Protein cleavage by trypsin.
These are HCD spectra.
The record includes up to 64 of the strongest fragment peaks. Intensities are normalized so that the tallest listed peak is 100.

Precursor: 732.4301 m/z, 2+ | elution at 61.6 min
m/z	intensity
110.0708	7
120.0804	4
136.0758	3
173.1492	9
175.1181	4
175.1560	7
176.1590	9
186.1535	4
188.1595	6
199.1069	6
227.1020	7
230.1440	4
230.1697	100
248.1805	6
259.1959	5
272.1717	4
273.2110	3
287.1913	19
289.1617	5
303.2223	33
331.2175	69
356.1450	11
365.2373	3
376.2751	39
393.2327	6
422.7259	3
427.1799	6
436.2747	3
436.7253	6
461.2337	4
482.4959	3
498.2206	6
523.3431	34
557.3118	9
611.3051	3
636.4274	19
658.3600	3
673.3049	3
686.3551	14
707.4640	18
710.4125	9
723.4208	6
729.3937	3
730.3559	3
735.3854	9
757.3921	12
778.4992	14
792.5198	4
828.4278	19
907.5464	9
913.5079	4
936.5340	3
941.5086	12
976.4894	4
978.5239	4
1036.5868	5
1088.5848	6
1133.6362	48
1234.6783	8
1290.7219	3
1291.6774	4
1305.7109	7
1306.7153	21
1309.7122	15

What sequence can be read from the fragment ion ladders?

The 2+ precursor ion, m/z 732.4301, has neutral mass 1462.846 Da.

Stepping through the y ions from the C-terminus, beginning from water plus a proton (19.018):
y1 376.2751: +357.2573 = K(+229.16)
y2 523.3431: +147.0680 = F
y3 636.4274: +113.0843 = L/I
y4 707.4640: +71.0366 = A
y5 778.4992: +71.0352 = A
y6 907.5464: +129.0472 = E
y7 1036.5868: +129.0404 = E
y8 1133.6362: +97.0494 = P
Spacing between the final y ion and MH+: 330.22 = T with the terminal +229.16

The b series is read from the N-terminus and starts from a proton (1.007):
b1 331.2175: +330.2102 = T with the terminal +229.16
b3 557.3118: +226.0943 = a gap that could be E + P
b4 686.3551: +129.0433 = E
b5 757.3921: +71.0370 = A
b6 828.4278: +71.0357 = A
b7 941.5086: +113.0808 = L/I
b8 1088.5848: +147.0762 = F
Remainder from the last b ion to MH+ minus water: 357.26 = K(+229.16)

[+229.1629]-TPEEAALFK[+229.1629], calculated mass 1462.844 Da, is the peptide that was matched. Caveat: nothing in these steps tells L from I.

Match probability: 0.99
Peak assignments: 376.2751 -> y1, 523.3431 -> y2, 636.4274 -> y3, 707.4640 -> y4, 778.4992 -> y5, 907.5464 -> y6, 1036.5868 -> y7, 1133.6362 -> y8, 331.2175 -> b1, 557.3118 -> b3, 686.3551 -> b4, 757.3921 -> b5, 828.4278 -> b6, 941.5086 -> b7, 1088.5848 -> b8, 303.2223 -> a1, 658.3600 -> a4, 729.3937 -> a5, 723.4208 -> precursor-H2O(2+), 199.1069 -> internal PE-CO, 227.1020 -> internal PE, 356.1450 -> internal PEE, 427.1799 -> internal PEEA, 498.2206 -> internal PEEAA, 611.3051 -> internal PEEAAL, 120.0804 -> imm(F), 230.1697 -> whole tag